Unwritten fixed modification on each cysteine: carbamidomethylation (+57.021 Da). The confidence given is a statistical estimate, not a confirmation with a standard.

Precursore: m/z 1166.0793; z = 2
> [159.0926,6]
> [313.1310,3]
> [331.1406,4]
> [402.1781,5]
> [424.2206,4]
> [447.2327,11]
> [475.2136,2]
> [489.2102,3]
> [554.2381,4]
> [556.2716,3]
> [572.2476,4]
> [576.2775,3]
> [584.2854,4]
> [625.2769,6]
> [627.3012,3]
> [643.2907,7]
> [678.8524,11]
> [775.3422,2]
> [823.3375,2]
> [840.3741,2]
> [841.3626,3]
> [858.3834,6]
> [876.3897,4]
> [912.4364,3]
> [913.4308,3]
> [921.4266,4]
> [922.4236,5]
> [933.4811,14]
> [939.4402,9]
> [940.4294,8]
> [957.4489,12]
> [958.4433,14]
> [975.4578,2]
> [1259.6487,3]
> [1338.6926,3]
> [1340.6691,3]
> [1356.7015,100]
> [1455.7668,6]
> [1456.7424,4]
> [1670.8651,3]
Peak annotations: y5 (447.23) | y6 (576.28) | y9 (933.48) | y12 (1259.65) | y13 (1356.70) | y13^2 (678.85) | y14 (1455.77) | y16 (1670.87) | b3 (331.14) | b4 (402.18) | b5 (489.21) | b8 (775.34) | b9 (876.39) | b10 (975.46) | y13-H2O (1338.69) | b3-H2O (313.13) | b6-H2O (572.25) | b7-H2O (643.29) | b9-H2O (858.38) | b10-H2O (957.45) | b10-NH3 (958.44) | int PPTQ (424.22) | imm W (159.09)
Sequence: GSWASTANTVPPTQPFLEGGGTR, 99%
Molecular formula: C102H155N29O34; Matched intensity: 77%; Bond coverage: 11 of 22; Protein's organism: Homo sapiens; Residues whose order the peaks leave open: G1-W3, T6-A7, P12-Q14, P15-L17, G19-R23

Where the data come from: The sample was obtained from Homo sapiens. The peptides come from proteins digested with trypsin. The experiment used HCD for fragmentation.